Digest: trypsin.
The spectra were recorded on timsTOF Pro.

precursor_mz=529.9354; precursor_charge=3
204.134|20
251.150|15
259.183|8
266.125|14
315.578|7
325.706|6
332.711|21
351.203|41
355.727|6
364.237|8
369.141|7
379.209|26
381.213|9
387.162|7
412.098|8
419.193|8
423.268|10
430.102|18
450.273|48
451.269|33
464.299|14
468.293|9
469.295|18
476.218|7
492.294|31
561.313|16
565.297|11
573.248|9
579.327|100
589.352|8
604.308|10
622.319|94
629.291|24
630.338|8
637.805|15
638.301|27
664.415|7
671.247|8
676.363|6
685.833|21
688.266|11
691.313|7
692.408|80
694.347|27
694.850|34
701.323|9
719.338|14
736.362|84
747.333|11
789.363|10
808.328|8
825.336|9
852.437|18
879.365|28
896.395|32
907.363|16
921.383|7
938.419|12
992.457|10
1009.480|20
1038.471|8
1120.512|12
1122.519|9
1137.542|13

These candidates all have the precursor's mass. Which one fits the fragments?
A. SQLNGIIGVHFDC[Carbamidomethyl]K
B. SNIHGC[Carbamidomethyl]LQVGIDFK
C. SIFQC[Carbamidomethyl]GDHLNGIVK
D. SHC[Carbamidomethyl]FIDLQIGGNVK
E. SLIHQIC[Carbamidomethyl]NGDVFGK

Select E (SLIHQIC[Carbamidomethyl]NGDVFGK).

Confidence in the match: 0.99
Peak identities: y2 = 204.134; internal IH = 251.150; internal HQ = 266.125; y3 = 351.203; internal LIH = 364.237; internal IHQ = 379.209; internal GDVF = 419.193; y4 = 450.273; b4 = 451.269; internal LIHQ = 492.294; b5-18 = 561.313; y5 = 565.297; b5 = 579.327; y6-18 = 604.308; y6 = 622.319; y11-17^2 = 629.291; y11^2 = 637.805; a6 = 664.415; y12-17^2 = 685.833; b6 = 692.408; y12^2 = 694.347; y12^2 M+1 = 694.850; y7-17 = 719.338; y7 = 736.362; b7 = 852.437; y8-17 = 879.365; y8 = 896.395; y9-17 = 992.457; y9 = 1009.480; b10-18 = 1120.512; y10 = 1137.542